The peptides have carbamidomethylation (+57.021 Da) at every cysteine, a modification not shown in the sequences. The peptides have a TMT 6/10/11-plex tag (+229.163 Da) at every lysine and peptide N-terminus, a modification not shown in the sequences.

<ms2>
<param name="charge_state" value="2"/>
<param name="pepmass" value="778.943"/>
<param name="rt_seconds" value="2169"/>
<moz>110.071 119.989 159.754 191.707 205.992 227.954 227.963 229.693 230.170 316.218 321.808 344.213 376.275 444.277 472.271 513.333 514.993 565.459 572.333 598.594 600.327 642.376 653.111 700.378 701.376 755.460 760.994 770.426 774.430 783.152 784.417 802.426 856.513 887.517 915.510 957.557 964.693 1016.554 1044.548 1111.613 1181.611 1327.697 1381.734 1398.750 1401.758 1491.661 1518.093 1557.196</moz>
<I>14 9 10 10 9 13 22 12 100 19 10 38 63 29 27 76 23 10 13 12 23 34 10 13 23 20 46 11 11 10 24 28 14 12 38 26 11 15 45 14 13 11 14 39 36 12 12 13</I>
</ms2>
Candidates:
* NQQTTIEHK, very high
Modifications: only the fixed ones; Formula: C61[13C]8H115N17[15N]2O21; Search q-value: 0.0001; Measured neutral mass: 1555.871 Da; Order not shown by the fragments: none
Peak identities: 110.07 [imm H], 230.17 [tag ion], 316.22 [a1], 344.21 [b1], 376.28 [y1], 444.28 [a2], 472.27 [b2], 513.33 [y2], 572.33 [a3], 600.33 [b3], 642.38 [y3], 701.38 [b4], 755.46 [y4], 770.43 [parent-NH3 2+], 774.43 [a5], 784.42 [b5-H2O], 802.43 [b5], 856.51 [y5], 887.52 [a6], 915.51 [b6], 957.56 [y6], 1016.55 [a7], 1044.55 [b7], 1181.61 [b8]

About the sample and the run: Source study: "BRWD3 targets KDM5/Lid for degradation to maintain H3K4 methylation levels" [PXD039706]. The sample material stems from Drosophila melanogaster. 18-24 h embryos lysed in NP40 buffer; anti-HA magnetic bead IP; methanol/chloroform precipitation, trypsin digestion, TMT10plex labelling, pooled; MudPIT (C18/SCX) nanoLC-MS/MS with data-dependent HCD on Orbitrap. Sample details: material: embryos; time: 18-24 h after egg laying; extract: anti-HA immunoprecipitation; mixed conditions: BRWD3-HA IP and Oregon-R control IP, 3 replicates each. Digestion of the proteins employed trypsin. Acquisition: HCD on Orbitrap Fusion.